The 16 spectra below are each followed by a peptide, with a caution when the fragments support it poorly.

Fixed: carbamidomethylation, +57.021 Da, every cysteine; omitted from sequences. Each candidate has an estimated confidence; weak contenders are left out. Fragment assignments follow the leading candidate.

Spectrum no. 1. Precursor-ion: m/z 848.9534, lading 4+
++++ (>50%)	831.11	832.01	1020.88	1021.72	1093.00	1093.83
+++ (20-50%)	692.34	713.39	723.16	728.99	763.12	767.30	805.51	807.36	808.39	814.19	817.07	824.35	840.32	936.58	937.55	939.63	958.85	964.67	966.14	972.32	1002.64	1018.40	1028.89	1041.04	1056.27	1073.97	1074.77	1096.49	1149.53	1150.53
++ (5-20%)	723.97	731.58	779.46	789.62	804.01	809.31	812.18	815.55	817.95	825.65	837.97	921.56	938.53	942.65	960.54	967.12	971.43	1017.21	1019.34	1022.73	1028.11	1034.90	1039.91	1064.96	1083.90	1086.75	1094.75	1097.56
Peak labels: y6 = 692.34, y7 = 807.36, y8 = 936.58, y9 = 1096.49, y25+++ = 966.14, b15++ = 817.07, b19++ = 1028.11, b20++ = 1093.00, b20+++ = 728.99, b21++ = 1149.53, y7 isotope = 808.39, y8 isotope = 937.55, y9 isotope = 1097.56
Top hit: LATLVPRPVLESSIRPVLLELCEDGDMDVR
Estimated probability: 0.99
Not ruled out: nothing close

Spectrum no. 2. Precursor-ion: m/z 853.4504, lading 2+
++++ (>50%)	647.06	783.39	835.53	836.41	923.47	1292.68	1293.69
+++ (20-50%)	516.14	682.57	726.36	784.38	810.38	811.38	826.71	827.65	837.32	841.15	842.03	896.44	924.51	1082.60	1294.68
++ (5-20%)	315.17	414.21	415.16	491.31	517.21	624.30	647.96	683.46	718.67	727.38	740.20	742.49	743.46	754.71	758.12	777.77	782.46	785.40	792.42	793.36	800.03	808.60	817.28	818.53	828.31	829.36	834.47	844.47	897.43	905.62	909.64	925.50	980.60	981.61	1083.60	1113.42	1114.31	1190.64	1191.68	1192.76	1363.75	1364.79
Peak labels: y4 = 516.14, y6 = 726.36, y7 = 783.39, y8 = 896.44, y9 = 1082.60, y11 = 1292.68, y11++ = 647.06, y12 = 1363.75, y12++ = 682.57, b5 = 414.21, b7 = 624.30, b8 = 810.38, b9 = 923.47, b10 = 980.60, b12 = 1190.64, b8-H2O = 792.42, a4 = 315.17, a8 = 782.46, precursor-H2O++ = 844.47, b5 isotope = 415.16, y4 isotope = 517.21, y6 isotope = 727.38, y7 isotope = 784.38, y8 isotope = 897.43, b9 isotope = 924.51, b10 isotope = 981.61, y9 isotope = 1083.60, y12 isotope = 1364.79
Top hit: AGDVAPLWLGPLPEDR
Estimated probability: 0.90
Not ruled out: nothing close

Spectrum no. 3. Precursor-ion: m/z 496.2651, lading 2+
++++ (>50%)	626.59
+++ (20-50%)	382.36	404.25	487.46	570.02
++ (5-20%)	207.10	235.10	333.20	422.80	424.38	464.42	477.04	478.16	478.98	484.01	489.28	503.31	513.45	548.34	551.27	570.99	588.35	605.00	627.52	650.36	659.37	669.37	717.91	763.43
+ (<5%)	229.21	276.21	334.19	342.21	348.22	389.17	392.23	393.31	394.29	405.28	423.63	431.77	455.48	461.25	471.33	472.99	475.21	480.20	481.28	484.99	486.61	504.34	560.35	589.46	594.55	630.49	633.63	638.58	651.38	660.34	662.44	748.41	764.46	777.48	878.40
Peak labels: y2 = 276.21, y3 = 333.20, y4 = 404.25, y5 = 503.31, y6 = 650.36, y7 = 763.43, y7++ = 382.36, y8 = 878.40, b2 = 229.21, b3 = 342.21, b4 = 489.28, b5 = 588.35, b6 = 659.37, b4-H2O = 471.33, a4 = 461.25, a5 = 560.35, precursor-H2O++ = 487.46, y4 isotope = 405.28, y5 isotope = 504.34, b5 isotope = 589.46, y6 isotope = 651.38, b6 isotope = 660.34, y7 isotope = 764.46
Top hit: LDLM(ox)VAGTR
Estimated probability: 0.99
Not ruled out: nothing close

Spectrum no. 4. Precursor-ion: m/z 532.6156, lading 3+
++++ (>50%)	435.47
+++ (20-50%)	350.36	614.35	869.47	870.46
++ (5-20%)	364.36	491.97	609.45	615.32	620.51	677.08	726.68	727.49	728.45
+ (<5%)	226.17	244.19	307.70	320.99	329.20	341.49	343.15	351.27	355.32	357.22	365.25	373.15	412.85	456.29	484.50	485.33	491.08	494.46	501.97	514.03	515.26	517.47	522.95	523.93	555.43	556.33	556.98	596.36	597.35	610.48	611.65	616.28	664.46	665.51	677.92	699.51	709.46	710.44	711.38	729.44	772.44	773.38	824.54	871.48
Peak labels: y5 = 609.45, y6 = 772.44, y7 = 869.47, y7++ = 435.47, y8++ = 491.97, y10++ = 620.51, y11++ = 677.08, y12++ = 726.68, b4 = 357.22, b5 = 485.33, b6 = 614.35, b7 = 727.49, b7++ = 364.36, b10++ = 522.95, b3-H2O = 226.17, b6-H2O = 596.36, b7-H2O = 709.46, y5 isotope = 610.48, b6 isotope = 615.32, b7 isotope = 728.45, y6 isotope = 773.38, y7 isotope = 870.46
Top hit: GSVLQEIPYGYLEK
Estimated probability: 0.99
Not ruled out: nothing close

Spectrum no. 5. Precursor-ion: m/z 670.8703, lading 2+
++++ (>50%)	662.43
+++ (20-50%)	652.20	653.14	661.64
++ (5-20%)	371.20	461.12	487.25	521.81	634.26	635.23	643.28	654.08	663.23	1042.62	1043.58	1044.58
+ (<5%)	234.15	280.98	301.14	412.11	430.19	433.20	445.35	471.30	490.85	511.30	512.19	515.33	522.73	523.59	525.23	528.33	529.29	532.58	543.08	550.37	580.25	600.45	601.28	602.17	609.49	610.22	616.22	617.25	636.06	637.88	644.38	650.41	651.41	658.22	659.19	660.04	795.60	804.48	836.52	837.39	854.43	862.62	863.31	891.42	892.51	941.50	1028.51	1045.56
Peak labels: y5 = 487.25, y6 = 600.45, y9 = 891.42, y10 = 1028.51, y11++ = 550.37, b7++ = 371.20, b8 = 854.43, b8-H2O = 836.52, b8-NH3 = 837.39, precursor-H2O++ = 661.64, y9 isotope = 892.51
Top hit: QLAHSGFLPGVSK
Estimated probability: 0.99
Not ruled out: nothing close

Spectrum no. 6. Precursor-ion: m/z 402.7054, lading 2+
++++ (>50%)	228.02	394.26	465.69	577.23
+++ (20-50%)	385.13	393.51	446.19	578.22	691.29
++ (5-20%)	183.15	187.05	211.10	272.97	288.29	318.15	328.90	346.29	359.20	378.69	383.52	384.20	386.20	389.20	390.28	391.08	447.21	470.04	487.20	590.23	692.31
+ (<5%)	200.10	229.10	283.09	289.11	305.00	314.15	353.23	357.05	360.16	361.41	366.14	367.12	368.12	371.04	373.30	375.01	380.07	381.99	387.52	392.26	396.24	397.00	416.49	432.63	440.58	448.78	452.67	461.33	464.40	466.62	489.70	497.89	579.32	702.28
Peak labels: y3 = 318.15, y4 = 389.20, y5 = 446.19, y6 = 577.23, y7 = 691.29, b2 = 228.02, b3 = 359.20, b5 = 487.20, b2-NH3 = 211.10, a2 = 200.10, precursor-H2O++ = 393.51, b3 isotope = 360.16, y5 isotope = 447.21, y6 isotope = 578.22, y7 isotope = 692.31
Top hit: INMGAGNK
Estimated probability: 0.98
Not ruled out: nothing close

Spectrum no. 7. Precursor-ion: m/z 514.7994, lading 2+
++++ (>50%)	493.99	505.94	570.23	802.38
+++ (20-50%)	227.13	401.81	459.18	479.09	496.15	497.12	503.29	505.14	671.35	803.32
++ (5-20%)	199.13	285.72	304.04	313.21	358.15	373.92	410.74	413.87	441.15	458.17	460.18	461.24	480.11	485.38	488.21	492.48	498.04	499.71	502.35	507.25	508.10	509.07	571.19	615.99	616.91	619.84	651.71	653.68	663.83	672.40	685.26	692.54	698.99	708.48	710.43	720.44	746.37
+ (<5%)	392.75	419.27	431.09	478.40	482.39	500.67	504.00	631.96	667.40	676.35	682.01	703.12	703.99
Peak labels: y5 = 570.23, y5++ = 285.72, y6 = 671.35, y7 = 802.38, y7++ = 401.81, y8++ = 458.17, b2 = 227.13, b3 = 358.15, b4 = 459.18, b4-H2O = 441.15, a2 = 199.13, precursor-H2O++ = 505.94, b4 isotope = 460.18, y5 isotope = 571.19, y6 isotope = 672.40, y7 isotope = 803.32
Top hit: LLMTPGQIR
Estimated probability: 0.95
Not ruled out: nothing close

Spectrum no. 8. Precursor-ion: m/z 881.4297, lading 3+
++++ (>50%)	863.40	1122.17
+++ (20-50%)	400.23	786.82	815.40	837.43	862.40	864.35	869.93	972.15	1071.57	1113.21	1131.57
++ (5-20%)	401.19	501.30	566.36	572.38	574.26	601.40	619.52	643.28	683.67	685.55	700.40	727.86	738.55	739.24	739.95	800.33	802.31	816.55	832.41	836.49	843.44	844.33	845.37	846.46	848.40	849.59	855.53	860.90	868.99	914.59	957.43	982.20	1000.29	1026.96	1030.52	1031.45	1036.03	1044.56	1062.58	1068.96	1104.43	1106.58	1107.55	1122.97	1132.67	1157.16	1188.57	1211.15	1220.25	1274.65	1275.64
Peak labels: y4 = 400.23, y5 = 501.30, y6 = 572.38, y7 = 643.28, y8 = 700.40, y9 = 815.40, y12 = 1044.56, y13 = 1131.57, y13++ = 566.36, y14 = 1188.57, y26++ = 1106.58, y27++ = 1157.16, y31+++ = 862.40, b18++ = 727.86, b23++ = 914.59, b24++ = 972.15, b26++ = 1036.03, b27++ = 1071.57, b28++ = 1122.17, b30++ = 1220.25, b26-H2O++ = 1026.96, b27-H2O++ = 1062.58, b28-H2O++ = 1113.21, a9 = 574.26, b21++ or y30+++ = 843.44, b22-H2O++ or y20-H2O++ = 869.93, y11 or y21++ = 957.43, y9 isotope = 816.55, y13 isotope = 1132.67
Top hit: GGGASTGGGGARPAAITDGSSAADGAATPVGK
Estimated probability: 0.90
Not ruled out: nothing close

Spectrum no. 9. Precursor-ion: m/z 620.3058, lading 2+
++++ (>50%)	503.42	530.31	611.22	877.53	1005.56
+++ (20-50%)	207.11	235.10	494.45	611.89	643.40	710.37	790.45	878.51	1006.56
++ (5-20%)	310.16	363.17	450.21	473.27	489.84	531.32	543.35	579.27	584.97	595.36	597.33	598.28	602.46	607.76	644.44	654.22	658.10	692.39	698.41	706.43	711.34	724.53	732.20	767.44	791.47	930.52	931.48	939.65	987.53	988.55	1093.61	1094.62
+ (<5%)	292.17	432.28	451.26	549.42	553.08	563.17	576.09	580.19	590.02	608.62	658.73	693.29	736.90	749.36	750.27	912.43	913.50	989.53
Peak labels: y2 = 310.16, y3 = 473.27, y4 = 530.31, y5 = 643.40, y6 = 790.45, y7 = 877.53, y8 = 1005.56, y8++ = 503.42, y9++ = 584.97, b2 = 235.10, b3 = 363.17, b4 = 450.21, b5 = 597.33, b6 = 710.37, b7 = 767.44, b8 = 930.52, b9 = 1093.61, y2-H2O = 292.17, y8-H2O = 987.53, y8-NH3 = 988.55, y8-H2O++ = 494.45, b4-H2O = 432.28, b5-H2O = 579.27, b6-H2O = 692.39, b7-H2O = 749.36, b8-H2O = 912.43, a2 = 207.11, precursor-H2O++ = 611.22, b4 isotope = 451.26, y4 isotope = 531.32, b5 isotope = 598.28, y5 isotope = 644.44, b6 isotope = 711.34, y6 isotope = 791.47, y7 isotope = 878.51, b8 isotope = 931.48, y8-NH3 isotope = 989.53, y8 isotope = 1006.56, b9 isotope = 1094.62
Top hit: AYQSFLGYYK
Estimated probability: 0.99
Not ruled out: nothing close

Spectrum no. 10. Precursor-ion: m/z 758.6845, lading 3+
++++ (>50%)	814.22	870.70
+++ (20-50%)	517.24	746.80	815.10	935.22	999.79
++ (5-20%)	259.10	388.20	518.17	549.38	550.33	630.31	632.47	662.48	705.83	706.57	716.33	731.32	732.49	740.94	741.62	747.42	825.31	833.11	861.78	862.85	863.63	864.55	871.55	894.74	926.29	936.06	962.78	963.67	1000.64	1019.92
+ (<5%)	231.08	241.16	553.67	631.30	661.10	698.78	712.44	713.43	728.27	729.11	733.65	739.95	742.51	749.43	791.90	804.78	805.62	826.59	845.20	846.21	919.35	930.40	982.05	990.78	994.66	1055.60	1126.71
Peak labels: y4 = 549.38, y5 = 662.48, y8 = 1055.60, y9 = 1126.71, y10++ = 632.47, y11++ = 705.83, y13++ = 814.22, y14++ = 870.70, y15++ = 935.22, y16++ = 999.79, b6 = 749.43, b2-H2O = 259.10, b3-H2O = 388.20, b4-H2O = 517.24, b5-H2O = 630.31, b6-H2O = 731.32, b4-H2O isotope = 518.17, y4 isotope = 550.33, b5-H2O isotope = 631.30
Top hit: EFEELTDFHADDYINFLR
Estimated probability: 0.99
Not ruled out: nothing close

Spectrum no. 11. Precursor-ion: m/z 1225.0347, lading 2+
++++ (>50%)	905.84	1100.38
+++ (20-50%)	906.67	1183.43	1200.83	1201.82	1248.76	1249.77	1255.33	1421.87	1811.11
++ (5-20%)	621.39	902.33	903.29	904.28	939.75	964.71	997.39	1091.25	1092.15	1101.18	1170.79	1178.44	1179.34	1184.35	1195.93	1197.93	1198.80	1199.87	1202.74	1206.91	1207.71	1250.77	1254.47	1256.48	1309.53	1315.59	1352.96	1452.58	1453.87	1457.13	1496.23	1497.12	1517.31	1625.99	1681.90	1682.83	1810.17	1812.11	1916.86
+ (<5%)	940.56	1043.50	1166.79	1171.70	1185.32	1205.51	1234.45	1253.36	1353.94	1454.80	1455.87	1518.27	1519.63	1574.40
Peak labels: y12 = 1452.58, y14 = 1681.90, y18++ = 1100.38, b5 = 621.39, b8 = 997.39, y9-NH3 = 1043.50, y10-H2O = 1205.51, y15-H2O++ = 905.84, y14 isotope = 1682.83
Top hit: SYPWSFTQNDYNGETYTTFK
Estimated probability: 0.60
Not ruled out: nothing close

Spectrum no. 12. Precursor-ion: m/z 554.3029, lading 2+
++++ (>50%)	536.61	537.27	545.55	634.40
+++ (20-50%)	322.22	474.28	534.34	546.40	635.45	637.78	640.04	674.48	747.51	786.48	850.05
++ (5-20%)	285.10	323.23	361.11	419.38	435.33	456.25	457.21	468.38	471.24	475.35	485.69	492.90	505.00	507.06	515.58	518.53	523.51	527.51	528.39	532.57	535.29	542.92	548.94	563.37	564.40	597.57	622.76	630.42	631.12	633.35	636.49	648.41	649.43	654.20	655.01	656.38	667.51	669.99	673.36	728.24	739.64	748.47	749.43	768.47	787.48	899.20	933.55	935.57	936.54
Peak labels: y2 = 322.22, y3 = 435.33, y4 = 563.37, y5 = 634.40, y6 = 747.51, y8 = 935.57, y8++ = 468.38, b4 = 361.11, b5 = 474.28, b7 = 673.36, b8 = 786.48, b9 = 933.55, b5-H2O = 456.25, b7-NH3 = 656.38, b8-H2O = 768.47, precursor-H2O++ = 545.55, b5 isotope = 475.35, y4 isotope = 564.40, y5 isotope = 635.45, y6 isotope = 748.47, b8 isotope = 787.48, y8 isotope = 936.54
Top hit: ATGMIAQLFR
Estimated probability: 0.99
Not ruled out: nothing close

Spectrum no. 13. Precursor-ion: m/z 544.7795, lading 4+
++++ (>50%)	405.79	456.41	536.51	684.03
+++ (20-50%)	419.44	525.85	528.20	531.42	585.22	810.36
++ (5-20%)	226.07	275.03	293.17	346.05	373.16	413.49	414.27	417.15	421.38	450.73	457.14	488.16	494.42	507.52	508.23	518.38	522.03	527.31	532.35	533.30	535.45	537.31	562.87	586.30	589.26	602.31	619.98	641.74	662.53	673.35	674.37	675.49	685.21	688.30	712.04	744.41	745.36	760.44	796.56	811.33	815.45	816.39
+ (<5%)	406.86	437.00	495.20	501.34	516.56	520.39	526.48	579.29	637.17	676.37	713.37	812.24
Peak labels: y3 = 373.16, y4 = 488.16, y5 = 585.22, y7 = 810.36, y7++ = 405.79, b8++ = 421.38, b11++ = 562.87, b13++ = 684.03, b13+++ = 456.41, b15++ = 796.56, b15+++ = 531.42, b17+++ = 602.31, y11++ or b12++ = 619.98, y5 isotope = 586.30, y7 isotope = 811.33
Top hit: TRGVGELKPGENQPQPDPEK
Estimated probability: 0.90
Not ruled out: nothing close

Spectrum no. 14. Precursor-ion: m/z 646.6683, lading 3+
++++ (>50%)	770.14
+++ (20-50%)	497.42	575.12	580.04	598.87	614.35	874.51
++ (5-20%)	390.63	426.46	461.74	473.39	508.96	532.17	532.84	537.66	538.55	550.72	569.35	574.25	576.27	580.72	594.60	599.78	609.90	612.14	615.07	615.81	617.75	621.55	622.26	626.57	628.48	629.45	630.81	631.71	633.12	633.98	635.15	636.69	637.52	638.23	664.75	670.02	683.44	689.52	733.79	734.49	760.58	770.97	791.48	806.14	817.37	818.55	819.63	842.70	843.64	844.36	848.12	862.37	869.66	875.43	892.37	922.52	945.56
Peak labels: y6 = 689.52, y7 = 760.58, y8 = 817.37, y9 = 874.51, y10 = 945.56, y10++ = 473.39, y11++ = 508.96, y13++ = 580.04, y14++ = 628.48, y17++ = 770.14, y19++ = 869.66, b7 = 683.44, b10 = 922.52, b10++ = 461.74, b12++ = 532.84, b19++ = 848.12, b5 or b11++ = 497.42, y5 or y19-H2O+++ = 574.25, y9 isotope = 875.43
Top hit: AEAKPSVPAAAAGGADSDKPK
Estimated probability: 0.99
Not ruled out: nothing close

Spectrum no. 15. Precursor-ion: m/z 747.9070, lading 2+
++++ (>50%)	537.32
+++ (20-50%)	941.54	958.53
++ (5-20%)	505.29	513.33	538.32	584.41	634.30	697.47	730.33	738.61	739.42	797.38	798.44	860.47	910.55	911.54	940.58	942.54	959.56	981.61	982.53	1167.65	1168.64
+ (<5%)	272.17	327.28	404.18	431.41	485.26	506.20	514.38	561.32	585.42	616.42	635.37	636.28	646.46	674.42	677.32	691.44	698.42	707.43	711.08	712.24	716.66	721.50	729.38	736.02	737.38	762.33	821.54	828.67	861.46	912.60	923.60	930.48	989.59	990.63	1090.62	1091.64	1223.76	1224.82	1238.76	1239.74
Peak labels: y2 = 272.17, y5 = 537.32, y7 = 707.43, y8 = 821.54, b5 = 561.32, b6 = 674.42, b9 = 958.53, b12 = 1223.76, b9-H2O = 940.58, b9-NH3 = 941.54, a6 = 646.46, a9 = 930.48, precursor-H2O++ = 738.61, y5 isotope = 538.32, b9-NH3 isotope = 942.54, b9 isotope = 959.56, b12 isotope = 1224.82
Top hit: LGQFDLNGIPPAPR
Estimated probability: 0.90
Not ruled out: nothing close

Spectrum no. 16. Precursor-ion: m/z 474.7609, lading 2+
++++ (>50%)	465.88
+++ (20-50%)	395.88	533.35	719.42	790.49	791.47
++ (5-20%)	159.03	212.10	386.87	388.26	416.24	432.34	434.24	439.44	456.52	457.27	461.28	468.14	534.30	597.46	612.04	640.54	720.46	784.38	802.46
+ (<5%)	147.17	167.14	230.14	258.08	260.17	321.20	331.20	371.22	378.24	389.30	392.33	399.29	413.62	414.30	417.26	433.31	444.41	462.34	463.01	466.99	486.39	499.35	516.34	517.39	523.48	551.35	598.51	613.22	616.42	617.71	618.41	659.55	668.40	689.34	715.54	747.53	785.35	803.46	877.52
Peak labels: y1 = 147.17, y2 = 260.17, y3 = 331.20, y4 = 432.34, y5 = 533.35, y6 = 719.42, y7 = 790.49, y7++ = 395.88, y8 = 877.52, y8++ = 439.44, b3 = 230.14, b4 = 416.24, b5 = 517.39, b6 = 618.41, b7 = 689.34, b8 = 802.46, y4-H2O = 414.30, y5-NH3 = 516.34, y7-H2O++ = 386.87, b3-H2O = 212.10, b5-H2O = 499.35, b8-H2O = 784.38, a4 = 388.26, precursor-H2O++ = 465.88, b4 isotope = 417.26, y5 isotope = 534.30, y6 isotope = 720.46, b8-H2O isotope = 785.35, y7 isotope = 791.47, b8 isotope = 803.46
Top hit: ASAWTTAIK
Estimated probability: 0.99
Not ruled out: nothing close

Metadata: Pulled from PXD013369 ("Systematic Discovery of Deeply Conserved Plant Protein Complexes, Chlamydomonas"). Species of origin: Chlamydomonas reinhardtii. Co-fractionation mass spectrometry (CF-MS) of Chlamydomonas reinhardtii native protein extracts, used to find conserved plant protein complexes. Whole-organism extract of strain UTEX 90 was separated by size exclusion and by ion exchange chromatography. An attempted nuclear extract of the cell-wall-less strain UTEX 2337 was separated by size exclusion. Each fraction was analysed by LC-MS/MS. Enzymatic digestion was performed using trypsin. Fragment tolerance: 0.5 m/z.